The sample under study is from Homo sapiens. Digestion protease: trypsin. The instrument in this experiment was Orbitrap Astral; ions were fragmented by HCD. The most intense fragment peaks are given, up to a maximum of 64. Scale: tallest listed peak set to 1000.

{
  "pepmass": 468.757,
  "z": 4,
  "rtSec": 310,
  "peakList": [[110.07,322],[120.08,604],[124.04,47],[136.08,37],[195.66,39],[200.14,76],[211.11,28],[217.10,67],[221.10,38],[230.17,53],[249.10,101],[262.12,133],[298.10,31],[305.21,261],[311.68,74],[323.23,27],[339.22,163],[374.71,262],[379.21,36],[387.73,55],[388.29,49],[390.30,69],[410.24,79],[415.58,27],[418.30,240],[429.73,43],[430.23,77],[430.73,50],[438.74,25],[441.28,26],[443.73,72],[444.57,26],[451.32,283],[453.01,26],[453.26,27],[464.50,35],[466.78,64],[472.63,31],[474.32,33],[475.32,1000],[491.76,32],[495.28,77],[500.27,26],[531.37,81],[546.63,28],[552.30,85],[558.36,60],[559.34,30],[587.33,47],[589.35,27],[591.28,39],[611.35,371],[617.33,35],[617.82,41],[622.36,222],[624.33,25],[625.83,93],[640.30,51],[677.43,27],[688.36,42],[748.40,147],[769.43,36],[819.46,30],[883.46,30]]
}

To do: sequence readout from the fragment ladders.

A precursor at m/z 468.757 with charge 4+ means a neutral mass of 1870.999 Da.

For the y series, read from the C-terminus and start from water plus a proton (19.018):
y1 451.32: +432.30 = K(+304.21)
y2 611.35: +160.03 = C(+57.02)
y3 748.40: +137.05 = H
Interval from the last y ion to the full peptide (MH+): 1123.61 = a gap (residues unknown)

b series from the N-terminal end, starting value H+ (1.007):
b1 418.30: +417.29 = L/I with the terminal +304.21
b2 475.32: +57.02 = G
b3 622.36: +147.04 = M(+15.99)
b5 883.46: +261.10 = possibly F + N

Between the cleavages of b 883.46 and y 748.40, by the precursor mass: 241.15 = possibly L/I + Q

Together the steps give [TMTpro]-LGM[Oxidation][gap 261.10][gap 241.15]HC[Carbamidomethyl]K[TMTpro], with each open stretch written as its mass. Leu and Ile weigh the same, so both are written L.

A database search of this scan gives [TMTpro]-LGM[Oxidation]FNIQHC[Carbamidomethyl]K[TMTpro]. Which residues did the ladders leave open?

261.10 = FN (calculated 261.111)
241.15 = IQ (calculated 241.143)
Total: 1871.004 Da calculated, 1870.999 Da from the precursor.

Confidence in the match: very strong
Ions assigned: 451.32 (y1), 611.35 (y2), 748.40 (y3), 374.71 (y3^2+), 438.74 (y4^2+), 495.28 (y5^2+), 552.30 (y6^2+), 625.83 (y7^2+), 418.30 (b1), 475.32 (b2), 622.36 (b3), 883.46 (b5), 430.23 (y4-NH3^2+), 558.36 (b3-CH4SO), 819.46 (b5-CH4SO), 390.30 (a1), 464.50 (precursor-NH3^4+), 262.12 (FN internal), 298.10 (HC[Carbamidomethyl] internal), 379.21 (IQH internal), 110.07 (imm(H)), 120.08 (imm(F)), 305.21 (cleaved tag)